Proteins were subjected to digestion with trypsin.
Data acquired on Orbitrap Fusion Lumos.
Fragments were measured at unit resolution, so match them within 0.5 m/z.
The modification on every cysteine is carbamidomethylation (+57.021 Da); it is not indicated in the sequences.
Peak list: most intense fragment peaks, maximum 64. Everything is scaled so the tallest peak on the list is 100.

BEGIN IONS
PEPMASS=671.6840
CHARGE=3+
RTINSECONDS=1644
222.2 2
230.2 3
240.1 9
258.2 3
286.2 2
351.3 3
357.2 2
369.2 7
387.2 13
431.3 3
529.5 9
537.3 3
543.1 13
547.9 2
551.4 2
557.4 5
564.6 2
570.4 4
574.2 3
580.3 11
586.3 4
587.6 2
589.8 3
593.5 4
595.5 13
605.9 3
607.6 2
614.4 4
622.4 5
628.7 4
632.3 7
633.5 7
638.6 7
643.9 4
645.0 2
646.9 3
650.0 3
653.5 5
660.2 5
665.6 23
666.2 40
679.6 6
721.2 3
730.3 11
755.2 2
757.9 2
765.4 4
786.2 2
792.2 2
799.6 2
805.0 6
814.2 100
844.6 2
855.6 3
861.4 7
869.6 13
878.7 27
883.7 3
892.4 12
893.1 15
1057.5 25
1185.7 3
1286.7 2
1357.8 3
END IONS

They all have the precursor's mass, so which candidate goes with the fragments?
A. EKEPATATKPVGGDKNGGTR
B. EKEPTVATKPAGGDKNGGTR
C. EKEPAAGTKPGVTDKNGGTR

Answer A: EKEPATATKPVGGDKNGGTR. Totals of matched b and y ions: 20 for A, 12 for B and 12 for C.

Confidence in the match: secure, 99%
Peak labels:
* 632.3 = y6
* 861.4 = y9
* 431.3 = y9++
* 1057.5 = y11
* 529.5 = y11++
* 1185.7 = y12
* 593.5 = y12++
* 1286.7 = y13
* 643.9 = y13++
* 1357.8 = y14
* 679.6 = y14++
* 765.4 = y16++
* 814.2 = y17++
* 543.1 = y17+++
* 878.7 = y18++
* 387.2 = b3
* 614.4 = y6-H2O
* 240.1 = b2-H2O
* 369.2 = b3-H2O
* 230.2 = a2
* 580.3 = b18+++ or y18-H2O+++
* 730.3 = y15++ or y7-NH3
* 869.6 = b18++ or y18-H2O++
* 665.6 = parent-H2O+++